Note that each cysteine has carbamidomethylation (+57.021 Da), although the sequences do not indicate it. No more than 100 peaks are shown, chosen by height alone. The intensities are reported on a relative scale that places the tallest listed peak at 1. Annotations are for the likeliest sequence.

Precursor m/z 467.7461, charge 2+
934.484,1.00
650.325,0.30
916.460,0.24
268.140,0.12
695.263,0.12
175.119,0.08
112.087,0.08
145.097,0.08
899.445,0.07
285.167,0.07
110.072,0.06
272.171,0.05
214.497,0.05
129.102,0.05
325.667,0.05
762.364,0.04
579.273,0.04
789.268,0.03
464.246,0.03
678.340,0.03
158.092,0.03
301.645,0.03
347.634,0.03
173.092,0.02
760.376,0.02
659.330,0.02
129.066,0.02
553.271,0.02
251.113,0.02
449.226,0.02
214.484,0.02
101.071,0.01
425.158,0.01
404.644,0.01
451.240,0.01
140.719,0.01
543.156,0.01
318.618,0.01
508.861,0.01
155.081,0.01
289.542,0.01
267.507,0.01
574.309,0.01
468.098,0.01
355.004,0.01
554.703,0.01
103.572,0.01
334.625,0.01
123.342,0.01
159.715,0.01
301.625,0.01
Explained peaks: 101.071: a1, 112.087: imm. R-NH3, 158.092: y1-NH3, 175.119: y1, 268.140: b2-NH3, 285.167: b2, 325.667: y6++, 553.271: y5, 650.325: y6, 659.330: b6, 760.376: b7, 934.484: precursor
Peptide: QRPGYGTR 95%
Chemical formula: C39H63N15O12; Backbone bonds with an ion: 4 of 7; Neutral mass: 933.478 Da; Residues the ladder does not order: Q1-R2, G4-G6

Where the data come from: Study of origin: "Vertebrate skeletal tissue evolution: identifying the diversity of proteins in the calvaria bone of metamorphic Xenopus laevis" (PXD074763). The sample material stems from Xenopus laevis. Experimental condition: material: calvaria bone (frontoparietal); time: stage NF60 (metamorphic tadpole). The proteins underwent trypsin digestion. Instrument used: Q Exactive HF-X. Peaks come from MaxQuant's processed lists, in which most multiply charged fragments are given as 1+.